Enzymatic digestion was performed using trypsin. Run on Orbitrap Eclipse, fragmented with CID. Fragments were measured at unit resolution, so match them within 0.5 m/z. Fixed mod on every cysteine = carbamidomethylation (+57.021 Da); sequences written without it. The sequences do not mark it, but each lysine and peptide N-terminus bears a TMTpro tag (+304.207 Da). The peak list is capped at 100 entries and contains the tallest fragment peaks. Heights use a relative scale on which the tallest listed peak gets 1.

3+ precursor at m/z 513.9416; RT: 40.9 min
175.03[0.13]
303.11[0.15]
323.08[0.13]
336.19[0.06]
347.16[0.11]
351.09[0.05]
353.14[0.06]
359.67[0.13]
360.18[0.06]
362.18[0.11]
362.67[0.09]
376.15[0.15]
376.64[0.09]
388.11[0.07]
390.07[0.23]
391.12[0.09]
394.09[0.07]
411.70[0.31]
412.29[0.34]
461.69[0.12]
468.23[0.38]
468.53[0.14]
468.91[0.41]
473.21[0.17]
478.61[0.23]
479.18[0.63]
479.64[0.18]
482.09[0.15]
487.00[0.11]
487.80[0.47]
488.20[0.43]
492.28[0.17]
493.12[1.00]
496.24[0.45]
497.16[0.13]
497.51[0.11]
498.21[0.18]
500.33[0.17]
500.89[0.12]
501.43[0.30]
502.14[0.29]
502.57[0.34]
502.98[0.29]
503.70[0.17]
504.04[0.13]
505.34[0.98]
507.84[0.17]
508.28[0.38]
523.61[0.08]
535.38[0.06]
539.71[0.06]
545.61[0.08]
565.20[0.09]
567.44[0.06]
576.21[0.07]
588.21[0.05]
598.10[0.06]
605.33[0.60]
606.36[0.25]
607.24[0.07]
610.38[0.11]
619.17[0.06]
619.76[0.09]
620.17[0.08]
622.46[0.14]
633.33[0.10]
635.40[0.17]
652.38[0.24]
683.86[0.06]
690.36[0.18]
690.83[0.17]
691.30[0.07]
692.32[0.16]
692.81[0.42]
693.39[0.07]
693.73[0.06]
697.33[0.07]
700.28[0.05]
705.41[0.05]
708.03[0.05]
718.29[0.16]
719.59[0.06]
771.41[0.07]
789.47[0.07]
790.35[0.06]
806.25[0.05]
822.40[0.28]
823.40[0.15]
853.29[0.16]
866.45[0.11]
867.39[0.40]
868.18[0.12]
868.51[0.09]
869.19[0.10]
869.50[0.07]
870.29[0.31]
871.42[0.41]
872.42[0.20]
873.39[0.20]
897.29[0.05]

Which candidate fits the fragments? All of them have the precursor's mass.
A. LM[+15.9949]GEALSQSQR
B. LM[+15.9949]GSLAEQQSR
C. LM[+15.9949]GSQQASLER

A

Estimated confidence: 99%
Fragment assignments:
| m/z | ion |
|---|---|
| 175.03 | y1 |
| 303.11 | y2 or y5++ |
| 359.67 | y6++ |
| 390.07 | y3 |
| 391.12 | y3 iso1 |
| 411.70 | b5++ |
| 468.23 | b6++ |
| 488.20 | y9++ |
| 508.28 | parent-H2O+++ |
| 565.20 | b2 |
| 605.33 | y5 |
| 606.36 | y5 iso1 |
| 622.46 | b3 |
| 718.29 | y6 |
| 771.41 | y7-H2O |
| 789.47 | y7 |
| 822.40 | b5 |
| 823.40 | b5 iso1 |